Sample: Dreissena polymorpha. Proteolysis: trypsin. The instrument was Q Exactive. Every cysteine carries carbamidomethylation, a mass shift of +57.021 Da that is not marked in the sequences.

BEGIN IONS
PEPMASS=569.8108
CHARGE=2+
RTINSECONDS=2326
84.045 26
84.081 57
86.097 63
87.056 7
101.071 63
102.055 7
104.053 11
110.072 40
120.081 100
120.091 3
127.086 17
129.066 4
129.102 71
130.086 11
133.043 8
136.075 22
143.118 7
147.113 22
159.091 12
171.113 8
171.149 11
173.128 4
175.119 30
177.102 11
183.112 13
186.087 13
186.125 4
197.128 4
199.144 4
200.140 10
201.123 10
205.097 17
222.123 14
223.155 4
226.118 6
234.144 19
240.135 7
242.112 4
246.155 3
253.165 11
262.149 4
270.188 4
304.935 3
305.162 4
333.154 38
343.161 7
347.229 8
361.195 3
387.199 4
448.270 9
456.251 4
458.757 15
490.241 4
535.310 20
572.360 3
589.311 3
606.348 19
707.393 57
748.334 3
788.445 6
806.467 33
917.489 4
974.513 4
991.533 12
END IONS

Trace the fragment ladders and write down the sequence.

With a charge of 2+, the precursor at m/z 569.8108 amounts to 1137.607 Da as a neutral molecule.

We read the y series from the C-terminus, starting from water plus a proton (19.018):
y1 147.113: +128.095 = K
y2 234.144: +87.031 = S
y3 347.229: +113.085 = L/I
y4 448.270: +101.041 = T
y5 535.310: +87.040 = S
y6 606.348: +71.038 = A
y7 707.393: +101.045 = T
y8 806.467: +99.074 = V
y10 991.533: +185.066 = a gap consistent with A + N, or G + Q
End of the y ladder to MH+: 147.08 = F

b series read N-terminus first; origin at a proton (1.007):
b2 205.097: +204.090 = a gap consistent with F + G
b3 333.154: +128.057 = Q

The complement of y 991.533 lies 57.01 from b 205.097: G

The spectrum is assigned to FGQVTASTLSK, calculated mass 1137.603 Da. Note that the steps do not separate L from I.

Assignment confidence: secure
Ion assignments:
84.05	Imm-Q-NH3
84.08	Imm-K-NH3
86.10	Imm-L/I
101.07	Imm-Q
120.08	Imm-F
129.10	y1-H2O
130.09	y1-NH3
147.11	y1
173.13	internal VT-CO
177.10	a2
183.11	internal VT-H2O
186.09	internal GQ
201.12	internal VT
205.10	b2
234.14	y2
305.16	a3
333.15	b3
347.23	y3
448.27	y4
458.76	y9-H2O(2+)
535.31	y5
589.31	y6-NH3
606.35	y6
707.39	y7
788.45	y8-H2O
806.47	y8
917.49	y9-NH3
974.51	b10-H2O
991.53	y10